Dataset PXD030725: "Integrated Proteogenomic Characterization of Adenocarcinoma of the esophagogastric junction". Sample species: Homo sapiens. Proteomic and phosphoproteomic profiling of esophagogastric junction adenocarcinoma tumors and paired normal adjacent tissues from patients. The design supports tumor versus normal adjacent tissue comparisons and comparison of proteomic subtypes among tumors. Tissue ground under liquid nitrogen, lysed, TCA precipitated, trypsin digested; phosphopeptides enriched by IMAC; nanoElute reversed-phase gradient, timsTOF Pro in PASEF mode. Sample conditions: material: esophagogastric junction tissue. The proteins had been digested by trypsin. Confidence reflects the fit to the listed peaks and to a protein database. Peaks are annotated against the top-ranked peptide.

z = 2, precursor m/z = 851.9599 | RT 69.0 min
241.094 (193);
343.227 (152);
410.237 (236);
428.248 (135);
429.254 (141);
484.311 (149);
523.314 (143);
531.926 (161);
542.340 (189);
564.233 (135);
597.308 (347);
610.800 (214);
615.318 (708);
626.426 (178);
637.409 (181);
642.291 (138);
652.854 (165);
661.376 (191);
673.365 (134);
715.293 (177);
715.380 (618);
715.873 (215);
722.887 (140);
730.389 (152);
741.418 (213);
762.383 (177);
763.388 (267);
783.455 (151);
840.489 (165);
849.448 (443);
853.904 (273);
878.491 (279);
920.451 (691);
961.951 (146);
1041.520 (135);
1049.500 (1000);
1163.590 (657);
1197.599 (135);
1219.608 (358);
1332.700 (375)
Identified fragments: 410.237: b(5)-H2O | 428.248: b(5) | 523.314: b(6)-H2O | 597.308: y(6)-H2O | 615.318: y(6) | 762.383: y(7) | 783.455: b(8) | 840.489: b(9) | 920.451: y(9) | 1049.500: y(10) | 1332.700: y(13)
Rank 1: SIAVGLLEGTFPNTGAR 90%
Bonds covered: 7 of 16; Source protein: Protein transport protein Sec23B (SEC23B, Q15437); Protein's organism: Homo sapiens; Measured neutral mass: 1701.905 Da; Cleavage: one end was not made by the enzyme; Residues the ladder does not order: S1-V4, P12-R17